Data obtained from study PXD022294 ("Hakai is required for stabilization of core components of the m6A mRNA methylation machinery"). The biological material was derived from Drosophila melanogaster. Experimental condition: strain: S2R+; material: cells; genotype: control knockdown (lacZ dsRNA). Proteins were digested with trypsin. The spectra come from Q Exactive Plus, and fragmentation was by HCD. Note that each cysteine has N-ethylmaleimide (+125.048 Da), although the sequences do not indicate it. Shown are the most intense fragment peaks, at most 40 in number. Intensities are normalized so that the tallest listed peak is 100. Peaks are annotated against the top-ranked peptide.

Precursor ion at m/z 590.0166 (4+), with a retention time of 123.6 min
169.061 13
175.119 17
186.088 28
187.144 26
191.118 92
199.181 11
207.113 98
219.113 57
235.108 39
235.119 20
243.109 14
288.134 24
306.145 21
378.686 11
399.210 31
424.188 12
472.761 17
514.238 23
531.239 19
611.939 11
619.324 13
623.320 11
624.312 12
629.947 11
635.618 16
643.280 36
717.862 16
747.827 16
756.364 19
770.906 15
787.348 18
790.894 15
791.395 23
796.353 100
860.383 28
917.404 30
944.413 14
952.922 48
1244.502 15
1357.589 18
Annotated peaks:
ion	m/z
y1	175.119
y3	399.210
y4	514.238
y5	643.280
y6	756.364
y6²⁺	378.686
y10	1244.502
y11	1357.589
y12²⁺	747.827
y13²⁺	796.353
y13³⁺	531.239
y15²⁺	860.383
y16²⁺	917.404
y16³⁺	611.939
y17²⁺	952.922
y17³⁺	635.618
b2	219.113
b3	306.145
y13-H2O²⁺	787.348
y17-NH3²⁺	944.413
b3-H2O	288.134
a2	191.118
AN internal	186.088
SF-CO internal	207.113
SF internal	235.108
PH internal	235.119
ANG internal	243.109
Peptide call: FASFANGAPHLDDEEIEDHSR
Probability: 0.99
Chemical formula: C101H145N29O37
Precursor mass error: +0.7 ppm
Cleavages seen: 14 of 20
Measured neutral mass: 2356.037 Da